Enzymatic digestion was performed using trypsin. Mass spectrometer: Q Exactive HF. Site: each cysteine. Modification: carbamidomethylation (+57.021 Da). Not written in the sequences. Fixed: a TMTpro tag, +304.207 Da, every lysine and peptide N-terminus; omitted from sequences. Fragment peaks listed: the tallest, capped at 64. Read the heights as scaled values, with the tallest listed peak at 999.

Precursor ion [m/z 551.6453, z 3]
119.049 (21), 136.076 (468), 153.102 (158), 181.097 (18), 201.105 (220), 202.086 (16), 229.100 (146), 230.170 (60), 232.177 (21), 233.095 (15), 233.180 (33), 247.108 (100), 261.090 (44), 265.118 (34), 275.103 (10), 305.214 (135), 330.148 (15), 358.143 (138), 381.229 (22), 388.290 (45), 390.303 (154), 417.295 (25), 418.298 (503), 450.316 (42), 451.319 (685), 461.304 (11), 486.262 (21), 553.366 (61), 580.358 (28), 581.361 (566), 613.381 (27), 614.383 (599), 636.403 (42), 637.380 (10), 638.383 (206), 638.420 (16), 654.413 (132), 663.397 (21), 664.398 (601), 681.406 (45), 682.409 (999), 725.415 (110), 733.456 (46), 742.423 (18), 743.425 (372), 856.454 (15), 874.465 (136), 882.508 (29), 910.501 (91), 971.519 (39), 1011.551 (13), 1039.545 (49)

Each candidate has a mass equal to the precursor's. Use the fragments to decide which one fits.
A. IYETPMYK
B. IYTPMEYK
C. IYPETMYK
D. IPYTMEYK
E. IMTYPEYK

Answer: B (IYTPMEYK).

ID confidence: near certain, 99%
Assignments:
| m/z | ion |
|---|---|
| 451.32 | y_1 |
| 614.38 | y_2 |
| 743.43 | y_3 |
| 874.47 | y_4 |
| 971.52 | y_5 |
| 486.26 | y_5^2 |
| 418.30 | b_1 |
| 581.36 | b_2 |
| 682.41 | b_3 |
| 910.50 | b_5 |
| 1039.55 | b_6 |
| 725.42 | y_3-18 |
| 856.45 | y_4-18 |
| 664.40 | b_3-18 |
| 390.30 | a_1 |
| 553.37 | a_2 |
| 654.41 | a_3 |
| 882.51 | a_5 |
| 1011.55 | a_6 |
| 201.11 | int(PM-28) |
| 229.10 | int(PM) |
| 233.10 | int(ME-28) |
| 247.11 | int(YT-18) |
| 261.09 | int(ME) |
| 265.12 | int(YT) |
| 330.15 | int(TPM) |
| 358.14 | int(PME) |
| 136.08 | immonium Y |
| 305.21 | whole tag |